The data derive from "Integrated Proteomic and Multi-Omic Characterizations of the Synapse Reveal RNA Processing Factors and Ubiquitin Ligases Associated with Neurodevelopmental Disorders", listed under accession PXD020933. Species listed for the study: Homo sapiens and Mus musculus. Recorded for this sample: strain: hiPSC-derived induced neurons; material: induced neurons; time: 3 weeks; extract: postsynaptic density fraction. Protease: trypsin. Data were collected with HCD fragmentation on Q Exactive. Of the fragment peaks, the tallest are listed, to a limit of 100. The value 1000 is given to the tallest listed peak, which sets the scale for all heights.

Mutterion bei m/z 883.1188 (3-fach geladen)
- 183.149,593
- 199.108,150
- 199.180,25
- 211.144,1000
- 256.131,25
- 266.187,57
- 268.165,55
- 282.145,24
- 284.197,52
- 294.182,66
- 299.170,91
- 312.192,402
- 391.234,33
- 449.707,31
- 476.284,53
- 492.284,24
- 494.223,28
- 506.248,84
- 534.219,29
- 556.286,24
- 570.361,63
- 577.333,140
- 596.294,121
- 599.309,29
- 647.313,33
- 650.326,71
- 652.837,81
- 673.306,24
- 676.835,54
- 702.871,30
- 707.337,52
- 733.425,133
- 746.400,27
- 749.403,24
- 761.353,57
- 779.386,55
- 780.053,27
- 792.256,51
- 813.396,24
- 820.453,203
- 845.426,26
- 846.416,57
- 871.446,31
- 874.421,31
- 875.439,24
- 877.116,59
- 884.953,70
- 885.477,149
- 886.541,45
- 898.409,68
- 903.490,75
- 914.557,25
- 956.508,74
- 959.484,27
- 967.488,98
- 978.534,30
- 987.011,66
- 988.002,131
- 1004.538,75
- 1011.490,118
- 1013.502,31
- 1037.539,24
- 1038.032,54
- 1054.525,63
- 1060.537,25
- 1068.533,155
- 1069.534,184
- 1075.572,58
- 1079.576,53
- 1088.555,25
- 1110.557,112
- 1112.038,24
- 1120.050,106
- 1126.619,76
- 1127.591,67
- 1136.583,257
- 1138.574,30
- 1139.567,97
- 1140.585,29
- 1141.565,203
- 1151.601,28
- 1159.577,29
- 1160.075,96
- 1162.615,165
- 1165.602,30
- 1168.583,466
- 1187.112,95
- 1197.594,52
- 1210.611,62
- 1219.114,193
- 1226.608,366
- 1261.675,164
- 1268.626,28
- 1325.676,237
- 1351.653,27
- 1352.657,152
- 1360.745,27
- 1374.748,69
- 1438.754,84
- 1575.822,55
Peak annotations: {"a2": 183.149, "internal-PT": 199.108, "b2": 211.144, "a3": 284.197, "b3-18": 294.182, "b3": 312.192, "b4-18": 391.234, "b5-18": 492.284, "b11-18^2+": 596.294, "internal-PTYGDL": 647.313, "b12-18^2+": 652.837, "b13-17^2+": 702.871, "b14-17^2+": 746.400, "y7": 749.403, "y15-18^2+": 779.386, "y16^2+": 845.426, "p-18^3+": 877.116, "y18^2+": 959.484, "y9": 967.488, "y19^2+": 988.002, "b10-18": 1054.525, "y20-18^2+": 1060.537, "y10": 1068.533, "y20^2+": 1069.534, "y21^2+": 1120.050, "y11": 1139.567, "y22-18^2+": 1159.577, "y22-17^2+": 1160.075, "y22^2+": 1168.583, "y23-17^2+": 1210.611, "y23^2+": 1219.114, "y12": 1226.608, "y13": 1325.676, "y14": 1438.754, "y15": 1575.822}
Peptide call: LPTPTYGDLNHLVSATMSGVTTCLR, 0.99
PTMs: none
Calculated monoisotopic mass: 2646.3146 Da
Precursor mass error: +7.6 ppm
Bonds covered: 15 of 24
Neutral mass: 2646.335 Da
Order not shown by the fragments: L1-P2, D8-L9, M17-S18, G19-R25